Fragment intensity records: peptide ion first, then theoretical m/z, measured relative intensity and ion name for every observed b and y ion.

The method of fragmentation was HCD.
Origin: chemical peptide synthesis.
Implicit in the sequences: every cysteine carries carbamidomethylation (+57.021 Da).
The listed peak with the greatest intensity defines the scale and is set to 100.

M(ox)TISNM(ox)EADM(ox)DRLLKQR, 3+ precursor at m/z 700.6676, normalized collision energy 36
[175.1190, 32] <y1>
[249.0903, 100] <b2>
[303.1775, 7] <y2>
[362.1744, 30] <b3>
[407.2745, 35] <y6++>
[431.2725, 8] <y3>
[449.2065, 2] <b4>
[464.7880, 6] <y7++>
[538.3057, 40] <y8++>
[544.3566, 5] <y4>
[595.8192, 14] <y9++>
[631.3377, 38] <y10++>
[657.4406, 12] <y5>
[695.8590, 29] <y11++>
[769.3767, 17] <y12++>
[813.5417, 14] <y6>
[826.3982, 18] <y13++>
[869.9142, 56] <y14++>
[926.4562, 17] <y15++>
[976.9800, 4] <y16++>

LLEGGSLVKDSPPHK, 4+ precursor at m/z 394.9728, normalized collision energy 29
[147.1128, 43] <y1>
[227.1754, 37] <b2>
[239.6423, 14] <y4++>
[283.1583, 11] <y5++>
[284.1717, 25] <y2>
[369.8767, 10] <y10+++>
[381.2245, 63] <y3>
[388.8839, 10] <y11+++>
[404.7192, 55] <y7++>
[407.8911, 4] <y12+++>
[454.2534, 41] <y8++>
[470.2609, 4] <b5>
[477.5928, 4] <b14+++>
[478.2773, 84] <y4>
[510.7955, 26] <y9++>
[554.3115, 26] <y10++>
[565.3093, 45] <y5>
[582.8222, 22] <y11++>
[611.3329, 100] <y12++>
[675.8542, 45] <y13++>
[680.3362, 58] <y6>
[732.3963, 10] <y14++>
[808.4312, 33] <y7>
[907.4996, 21] <y8>

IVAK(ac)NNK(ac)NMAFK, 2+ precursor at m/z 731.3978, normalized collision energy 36
[147.1128, 62] <y1>
[213.1598, 82] <b2>
[284.1969, 39] <b3>
[294.1812, 45] <y2>
[365.2183, 20] <y3>
[454.3024, 15] <b4>
[496.2588, 16] <y4>
[610.3018, 45] <y5>
[780.4073, 40] <y6>
[894.4502, 38] <y7>
[1008.4931, 100] <y8>
[1249.6357, 41] <y10>

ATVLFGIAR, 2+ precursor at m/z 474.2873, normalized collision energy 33
[173.0921, 14] <b2>
[175.1190, 11] <y1>
[246.1561, 4] <y2>
[272.1605, 6] <b3>
[359.2401, 3] <y3>
[385.2445, 3] <b4>
[416.2616, 46] <y4>
[563.3300, 100] <y5>
[676.4141, 74] <y6>
[775.4825, 31] <y7>
[876.5302, 2] <y8>

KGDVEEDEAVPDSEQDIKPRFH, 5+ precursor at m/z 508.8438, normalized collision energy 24
[399.2427, 4] <y6++>
[400.2191, 7] <b4>
[451.6905, 2] <b8++>
[487.2091, 3] <b9++>
[490.2442, 100] <y12+++>
[520.7855, 1] <y8++>
[523.2670, 8] <y13+++>
[529.2617, 10] <b5>
[556.2991, 4] <y4>
[628.8228, 5] <y10++>
[658.3043, 4] <b6>
[686.3362, 6] <y11++>
[734.8626, 34] <y12++>
[773.3312, 6] <b7>
[784.3968, 1] <y13++>
[819.9153, 1] <y14++>
[902.3738, 5] <b8>
[973.4109, 9] <b9>